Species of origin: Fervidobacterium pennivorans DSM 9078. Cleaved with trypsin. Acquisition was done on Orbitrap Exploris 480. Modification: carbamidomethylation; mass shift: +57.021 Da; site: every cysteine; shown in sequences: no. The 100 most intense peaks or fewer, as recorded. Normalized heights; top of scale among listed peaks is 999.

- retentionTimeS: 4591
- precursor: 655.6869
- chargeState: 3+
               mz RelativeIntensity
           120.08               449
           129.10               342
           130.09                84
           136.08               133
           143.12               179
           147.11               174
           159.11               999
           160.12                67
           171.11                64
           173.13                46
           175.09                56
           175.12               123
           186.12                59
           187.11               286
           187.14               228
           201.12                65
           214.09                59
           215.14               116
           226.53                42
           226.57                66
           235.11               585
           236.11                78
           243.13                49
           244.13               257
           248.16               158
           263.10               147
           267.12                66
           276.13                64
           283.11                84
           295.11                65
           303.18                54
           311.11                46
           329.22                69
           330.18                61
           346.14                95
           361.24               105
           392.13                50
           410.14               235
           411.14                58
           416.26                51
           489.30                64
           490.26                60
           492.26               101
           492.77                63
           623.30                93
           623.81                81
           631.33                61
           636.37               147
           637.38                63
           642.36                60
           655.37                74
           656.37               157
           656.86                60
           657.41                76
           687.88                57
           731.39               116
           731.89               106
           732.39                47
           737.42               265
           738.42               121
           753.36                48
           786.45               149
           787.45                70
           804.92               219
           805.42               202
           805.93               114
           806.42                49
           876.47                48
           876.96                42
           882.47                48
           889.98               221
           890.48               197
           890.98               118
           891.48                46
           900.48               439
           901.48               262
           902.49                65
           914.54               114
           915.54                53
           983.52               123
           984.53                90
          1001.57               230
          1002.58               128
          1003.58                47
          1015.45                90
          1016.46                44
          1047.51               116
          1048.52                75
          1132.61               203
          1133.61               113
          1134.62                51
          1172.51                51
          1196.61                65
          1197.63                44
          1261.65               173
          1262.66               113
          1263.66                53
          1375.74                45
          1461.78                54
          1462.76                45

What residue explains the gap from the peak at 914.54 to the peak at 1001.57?
Observed difference: 87.03. Matching residue: serine (S). Residue mass: 87.03.

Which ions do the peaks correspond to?
- immonium F, 120.08
- a2, 159.11
- a2 isotope, 160.12
- y1, 175.12
- b2, 187.11
- b3, 244.13
- y2, 303.18
- y3, 416.26
- y10++, 631.33
- y5, 657.41
- y11++, 687.88
- y12++, 731.39
- y12++ isotope, 731.89
- y12++ 2nd isotope, 732.39
- y6, 786.45
- y6 isotope, 787.45
- y13++, 804.92
- y13++ isotope, 805.42
- y13++ 2nd isotope, 805.93
- y15++, 889.98
- y15++ isotope, 890.48
- y15++ 2nd isotope, 890.98
- y15++ 3rd isotope, 891.48
- y7, 914.54
- y7 isotope, 915.54
- y8, 1001.57
- y8 isotope, 1002.58
- y8 2nd isotope, 1003.58
- y9, 1132.61
- y9 isotope, 1133.61
- y9 2nd isotope, 1134.62
- y10, 1261.65
- y10 isotope, 1262.66
- y10 2nd isotope, 1263.66
- y12, 1461.78

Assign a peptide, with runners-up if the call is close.
  SVGIFSLEMSKEQLIQR	0.99

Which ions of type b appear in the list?
b2 and b3.